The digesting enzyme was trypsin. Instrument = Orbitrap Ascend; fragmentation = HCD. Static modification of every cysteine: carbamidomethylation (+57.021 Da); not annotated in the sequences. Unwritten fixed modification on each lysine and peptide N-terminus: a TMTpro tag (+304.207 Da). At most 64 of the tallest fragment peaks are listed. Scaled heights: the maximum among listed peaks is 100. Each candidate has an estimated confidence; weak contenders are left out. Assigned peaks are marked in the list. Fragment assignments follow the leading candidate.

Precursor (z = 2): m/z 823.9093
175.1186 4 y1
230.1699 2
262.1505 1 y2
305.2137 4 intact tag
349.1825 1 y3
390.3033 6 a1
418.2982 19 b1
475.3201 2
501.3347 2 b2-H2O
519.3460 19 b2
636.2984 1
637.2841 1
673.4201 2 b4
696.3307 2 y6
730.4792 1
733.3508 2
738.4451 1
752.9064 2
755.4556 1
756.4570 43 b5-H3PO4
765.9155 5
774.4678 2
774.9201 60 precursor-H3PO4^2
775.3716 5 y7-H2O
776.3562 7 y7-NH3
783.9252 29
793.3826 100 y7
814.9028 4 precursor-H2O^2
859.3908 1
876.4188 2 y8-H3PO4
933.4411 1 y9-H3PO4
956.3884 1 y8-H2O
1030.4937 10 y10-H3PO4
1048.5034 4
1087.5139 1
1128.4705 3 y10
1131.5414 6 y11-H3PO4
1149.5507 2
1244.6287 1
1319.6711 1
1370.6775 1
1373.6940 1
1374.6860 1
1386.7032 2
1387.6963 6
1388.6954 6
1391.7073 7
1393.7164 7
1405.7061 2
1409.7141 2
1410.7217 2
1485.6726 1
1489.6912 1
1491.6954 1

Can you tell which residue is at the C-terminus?
R (arginine).

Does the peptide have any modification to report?
Yes, it carries phosphorylation on T5.

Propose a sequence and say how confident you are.
ITPGT(ph)PPSYSSR [0.99]

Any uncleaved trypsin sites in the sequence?
Missed sites: 0.

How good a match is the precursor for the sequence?
Calc. m/z 823.9091, error +0.2 ppm.

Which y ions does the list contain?
y1, y2, y3, y6, y7 and y10.

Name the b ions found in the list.
b1, b2 and b4.